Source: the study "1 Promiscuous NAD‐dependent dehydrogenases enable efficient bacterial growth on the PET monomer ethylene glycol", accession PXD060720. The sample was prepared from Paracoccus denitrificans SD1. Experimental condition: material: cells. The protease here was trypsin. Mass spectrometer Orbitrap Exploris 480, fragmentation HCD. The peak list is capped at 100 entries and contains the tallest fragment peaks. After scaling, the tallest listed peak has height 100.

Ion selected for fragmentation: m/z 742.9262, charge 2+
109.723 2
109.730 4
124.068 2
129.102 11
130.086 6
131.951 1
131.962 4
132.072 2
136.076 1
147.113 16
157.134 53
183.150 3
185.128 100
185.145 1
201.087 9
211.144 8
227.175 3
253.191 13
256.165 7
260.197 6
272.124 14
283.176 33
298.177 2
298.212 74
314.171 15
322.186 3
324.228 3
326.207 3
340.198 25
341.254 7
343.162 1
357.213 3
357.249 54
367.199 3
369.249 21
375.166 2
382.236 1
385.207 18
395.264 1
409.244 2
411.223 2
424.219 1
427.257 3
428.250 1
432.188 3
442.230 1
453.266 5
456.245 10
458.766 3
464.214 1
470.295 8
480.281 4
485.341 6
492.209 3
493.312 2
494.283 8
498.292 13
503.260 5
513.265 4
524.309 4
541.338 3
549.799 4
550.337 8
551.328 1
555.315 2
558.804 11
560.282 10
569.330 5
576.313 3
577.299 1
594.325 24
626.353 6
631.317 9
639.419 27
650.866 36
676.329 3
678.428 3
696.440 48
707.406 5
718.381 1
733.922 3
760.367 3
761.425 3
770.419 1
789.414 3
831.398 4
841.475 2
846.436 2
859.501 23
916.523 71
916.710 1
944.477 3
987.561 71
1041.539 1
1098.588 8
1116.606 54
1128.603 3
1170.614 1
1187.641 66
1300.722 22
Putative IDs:
#1 ALLAEAGYGPGKPLK | confident
Calculated monoisotopic mass: 1483.8399 Da
Mass error: -1.4 ppm
Share of listed intensity explained: 87%
Bonds covered: 13 of 14
Precursor neutral mass: 1483.838 Da
Residues the ladder does not order: P10-G11
Ions assigned: 129.102 y1-H2O+, 130.086 y1-NH3+, 136.076 Y immonium, 147.113 y1+, 157.134 a2+, 183.150 PL-CO internal, 185.128 b2+, 201.087 AE internal, 211.144 PL internal, 227.175 LL internal, 260.197 y2+, 272.124 AEA internal, 283.176 PGK internal, 298.212 b3+, 314.171 LAE internal, 340.198 GPGK internal, 341.254 a4+, 357.249 y3+, 369.249 b4+, 375.166 GYGP internal, 385.207 LAEA internal, 427.257 LLAE internal, 458.766 y9++, 470.295 a5+, 480.281 b5-H2O+, 485.341 y4+, 493.312 PGKPL internal, 494.283 y10++, 498.292 b5+, 541.338 a6+, 549.799 y11-H2O++, 558.804 y11++, 569.330 b6+, 594.325 y12++, 626.353 b7+, 639.419 y6+, 650.866 y13++, 696.440 y7+, 707.406 y14++, 733.922 precursor-H2O++, 789.414 b8+, 846.436 b9+, 859.501 y8+, 916.523 y9+, 987.561 y10+, 1098.588 y11-H2O+, 1116.606 y11+, 1128.603 b12+, 1170.614 y12-NH3+, 1187.641 y12+, 1300.722 y13+